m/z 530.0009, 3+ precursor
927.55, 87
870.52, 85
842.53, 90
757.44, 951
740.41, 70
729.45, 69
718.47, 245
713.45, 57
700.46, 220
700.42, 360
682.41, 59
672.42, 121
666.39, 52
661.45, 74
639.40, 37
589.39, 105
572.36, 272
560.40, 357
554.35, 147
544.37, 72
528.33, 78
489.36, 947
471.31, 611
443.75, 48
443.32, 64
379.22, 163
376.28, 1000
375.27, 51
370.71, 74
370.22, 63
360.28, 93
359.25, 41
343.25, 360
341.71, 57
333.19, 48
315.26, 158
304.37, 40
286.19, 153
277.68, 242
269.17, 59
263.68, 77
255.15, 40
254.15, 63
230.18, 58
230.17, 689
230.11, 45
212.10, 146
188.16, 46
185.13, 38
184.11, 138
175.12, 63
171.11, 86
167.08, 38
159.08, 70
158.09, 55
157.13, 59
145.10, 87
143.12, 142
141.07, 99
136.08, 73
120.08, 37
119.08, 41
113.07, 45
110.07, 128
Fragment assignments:
m/z 376.28: y1 +K(tmt)
m/z 489.36: y2 +L
m/z 560.40: y3 +A
m/z 661.45: y4 +T
m/z 718.47: y5 +G
m/z 343.25: b1 +(tmt)-L
m/z 471.31: b2 +Q
m/z 572.36: b3 +T
m/z 700.42: b4 +Q
m/z 757.44: b5 +G
m/z 870.52: b6 +L
m/z 927.55: b7 +G
m/z 359.25: y1-NH3
m/z 700.46: y5-H2O
m/z 554.35: b3-H2O
m/z 682.41: b4-H2O
m/z 740.41: b5-NH3
m/z 315.26: a1
m/z 443.32: a2
m/z 544.37: a3
m/z 672.42: a4
m/z 729.45: a5
m/z 842.53: a6
m/z 141.07: internal-GT-H2O
m/z 143.12: internal-GL-CO
m/z 157.13: internal-AL-CO
m/z 159.08: internal-GT
m/z 171.11: internal-GL
m/z 185.13: internal-AL
m/z 212.10: internal-QT-H2O
m/z 230.11: internal-QT
m/z 230.17: tag ion
Putative IDs:
1. (tmt)-LQTQGLGTALK(tmt) 0.99
Modified residues: a TMT 6/10/11-plex tag on the N-terminus and a TMT 6/10/11-plex tag on K11
Formula: C65[13C]8H128N16[15N]2O20
Precursor error: +3.0 ppm
Bonds covered: 10 of 10
Order taken from the database: none

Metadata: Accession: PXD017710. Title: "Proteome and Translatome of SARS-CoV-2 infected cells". Derived from Homo sapiens. The sample: run type: fraction series; material: cells; fraction: 7. Protein digestion was performed with trypsin. Note that the data were acquired on Q Exactive HF with HCD fragmentation.